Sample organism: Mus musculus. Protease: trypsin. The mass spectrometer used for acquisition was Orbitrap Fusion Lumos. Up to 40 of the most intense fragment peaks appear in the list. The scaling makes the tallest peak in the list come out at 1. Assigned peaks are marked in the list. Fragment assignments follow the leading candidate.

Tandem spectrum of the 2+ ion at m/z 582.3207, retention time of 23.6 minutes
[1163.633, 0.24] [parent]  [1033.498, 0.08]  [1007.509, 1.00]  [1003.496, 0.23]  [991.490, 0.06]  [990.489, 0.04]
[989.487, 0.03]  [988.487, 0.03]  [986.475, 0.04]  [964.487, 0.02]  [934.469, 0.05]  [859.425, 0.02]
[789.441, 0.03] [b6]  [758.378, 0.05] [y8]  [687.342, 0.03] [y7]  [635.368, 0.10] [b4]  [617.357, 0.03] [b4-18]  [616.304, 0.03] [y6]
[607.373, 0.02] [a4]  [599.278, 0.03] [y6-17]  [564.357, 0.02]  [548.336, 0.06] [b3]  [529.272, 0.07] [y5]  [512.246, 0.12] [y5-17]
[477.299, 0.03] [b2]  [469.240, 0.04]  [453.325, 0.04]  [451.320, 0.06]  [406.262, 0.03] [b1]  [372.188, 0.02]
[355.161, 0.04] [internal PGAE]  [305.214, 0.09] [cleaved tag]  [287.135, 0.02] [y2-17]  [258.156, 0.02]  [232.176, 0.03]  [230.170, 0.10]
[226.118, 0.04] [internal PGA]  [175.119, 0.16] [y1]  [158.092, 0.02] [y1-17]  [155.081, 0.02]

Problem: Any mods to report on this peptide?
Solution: Yes, this peptide has a TMTpro tag on the N-terminus.

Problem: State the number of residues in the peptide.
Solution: Residue count: 9.

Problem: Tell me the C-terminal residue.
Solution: R, arginine.

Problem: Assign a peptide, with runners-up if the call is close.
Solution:
#1 (tmtpro)-TAASPGAER | 0.99

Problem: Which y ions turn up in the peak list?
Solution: y1, y5, y6, y7 and y8.

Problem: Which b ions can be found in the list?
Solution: b1, b2, b3, b4 and b6.

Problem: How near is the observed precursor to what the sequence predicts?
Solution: Computed m/z 582.3206, giving +0.1 ppm error.